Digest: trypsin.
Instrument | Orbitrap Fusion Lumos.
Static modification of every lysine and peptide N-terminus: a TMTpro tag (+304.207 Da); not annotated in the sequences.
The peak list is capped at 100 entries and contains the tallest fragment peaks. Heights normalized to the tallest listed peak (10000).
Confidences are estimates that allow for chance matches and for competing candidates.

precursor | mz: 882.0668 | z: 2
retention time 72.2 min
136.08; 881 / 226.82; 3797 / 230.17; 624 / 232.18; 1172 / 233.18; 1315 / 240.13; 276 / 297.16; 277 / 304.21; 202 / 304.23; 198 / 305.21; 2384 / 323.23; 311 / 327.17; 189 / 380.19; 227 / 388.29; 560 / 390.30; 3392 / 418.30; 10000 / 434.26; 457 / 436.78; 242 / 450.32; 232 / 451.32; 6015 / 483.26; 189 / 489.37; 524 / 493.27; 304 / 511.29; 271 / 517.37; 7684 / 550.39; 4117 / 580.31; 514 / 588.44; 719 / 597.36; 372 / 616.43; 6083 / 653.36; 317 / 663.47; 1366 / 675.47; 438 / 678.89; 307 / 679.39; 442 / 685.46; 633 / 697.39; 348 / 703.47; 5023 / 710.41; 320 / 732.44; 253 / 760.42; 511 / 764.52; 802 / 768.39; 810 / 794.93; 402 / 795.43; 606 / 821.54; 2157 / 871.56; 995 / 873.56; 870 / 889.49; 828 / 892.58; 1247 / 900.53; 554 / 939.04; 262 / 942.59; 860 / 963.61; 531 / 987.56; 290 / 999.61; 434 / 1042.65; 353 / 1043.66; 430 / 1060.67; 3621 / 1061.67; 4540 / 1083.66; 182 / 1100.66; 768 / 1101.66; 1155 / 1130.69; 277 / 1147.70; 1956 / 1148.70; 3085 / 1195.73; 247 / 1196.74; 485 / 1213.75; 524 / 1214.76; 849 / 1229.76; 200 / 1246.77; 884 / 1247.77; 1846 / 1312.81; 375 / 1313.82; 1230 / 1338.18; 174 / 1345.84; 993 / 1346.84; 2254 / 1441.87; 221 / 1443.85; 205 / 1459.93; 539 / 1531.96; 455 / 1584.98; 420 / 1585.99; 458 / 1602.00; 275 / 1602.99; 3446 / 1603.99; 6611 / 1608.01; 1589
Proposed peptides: {"IVVSPAAGTIVK": "firm, 99%"}
Mods: only the fixed ones
Chemical formula: C69[13C]14H145N15[15N]4O21
Precursor error: -1.3 ppm
Matched intensity: 61%
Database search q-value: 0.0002
Observed mass: 1762.119 Da
Stretches of unproven order: none
Annotation: 240.13 internal PAA, 297.16 internal PAAG, 305.21 whole tag, 327.17 internal SPAA, 390.30 a(1), 418.30 b(1), 451.32 y(1), 489.37 a(2), 511.29 internal PAAGTI, 517.37 b(2), 550.39 y(2), 588.44 a(3), 616.43 b(3), 663.47 y(3), 675.47 a(4), 685.46 b(4)-H2O, 703.47 b(4), 764.52 y(4), 821.54 y(5), 871.56 b(6), 892.58 y(6), 942.59 b(7), 963.61 y(7), 999.61 b(8), 1042.65 y(8)-H2O, 1043.66 y(8)-H2O+i, 1060.67 y(8), 1061.67 y(8)+i, 1100.66 b(9), 1147.70 y(9), 1195.73 b(10)-H2O, 1213.75 b(10), 1246.77 y(10), 1312.81 b(11), 1345.84 y(11)